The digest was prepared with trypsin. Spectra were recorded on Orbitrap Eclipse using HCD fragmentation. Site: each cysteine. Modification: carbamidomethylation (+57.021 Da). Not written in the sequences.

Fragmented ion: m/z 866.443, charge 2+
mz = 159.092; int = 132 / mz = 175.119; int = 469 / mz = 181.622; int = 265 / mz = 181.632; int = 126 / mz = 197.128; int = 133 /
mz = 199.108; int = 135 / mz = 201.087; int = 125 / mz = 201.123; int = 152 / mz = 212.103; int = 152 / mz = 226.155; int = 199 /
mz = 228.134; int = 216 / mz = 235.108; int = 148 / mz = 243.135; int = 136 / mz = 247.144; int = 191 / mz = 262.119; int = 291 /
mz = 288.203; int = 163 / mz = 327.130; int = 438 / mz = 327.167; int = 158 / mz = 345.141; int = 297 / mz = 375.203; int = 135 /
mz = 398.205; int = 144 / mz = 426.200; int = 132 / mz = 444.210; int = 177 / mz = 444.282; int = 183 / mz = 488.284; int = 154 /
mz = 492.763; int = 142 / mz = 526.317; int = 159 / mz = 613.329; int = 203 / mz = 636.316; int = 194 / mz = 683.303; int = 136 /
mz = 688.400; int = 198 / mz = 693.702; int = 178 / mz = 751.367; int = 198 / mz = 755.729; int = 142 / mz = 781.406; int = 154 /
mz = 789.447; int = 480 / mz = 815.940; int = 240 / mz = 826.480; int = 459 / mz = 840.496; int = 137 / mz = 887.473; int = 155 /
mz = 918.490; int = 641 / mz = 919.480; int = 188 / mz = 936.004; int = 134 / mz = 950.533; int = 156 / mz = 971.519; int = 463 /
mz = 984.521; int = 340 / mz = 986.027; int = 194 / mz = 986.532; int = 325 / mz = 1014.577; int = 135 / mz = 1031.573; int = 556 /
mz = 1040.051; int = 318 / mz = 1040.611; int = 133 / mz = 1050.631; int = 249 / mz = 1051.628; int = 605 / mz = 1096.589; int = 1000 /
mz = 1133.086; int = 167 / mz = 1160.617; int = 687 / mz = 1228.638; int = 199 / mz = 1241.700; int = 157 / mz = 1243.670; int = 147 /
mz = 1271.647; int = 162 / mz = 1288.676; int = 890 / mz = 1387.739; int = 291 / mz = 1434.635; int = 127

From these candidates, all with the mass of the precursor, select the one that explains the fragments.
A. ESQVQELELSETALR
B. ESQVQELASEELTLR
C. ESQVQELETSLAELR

Answer: C
Per candidate, the matched b and y ions number 10 for A, 9 for B and 12 for C.

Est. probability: 0.99
Annotated peaks: 1288.676 [y11], 1160.617 [y10], 918.490 [y8], 1031.573 [y9], 789.447 [y7], 175.119 [y1], 327.130 [b3-H2O], 345.141 [b3], 1387.739 [y12], 688.400 [y6], 444.210 [b4], 288.203 [y2], 1271.647 [y11-NH3], 488.284 [y4], 683.303 [b6-H2O], 426.200 [b4-H2O]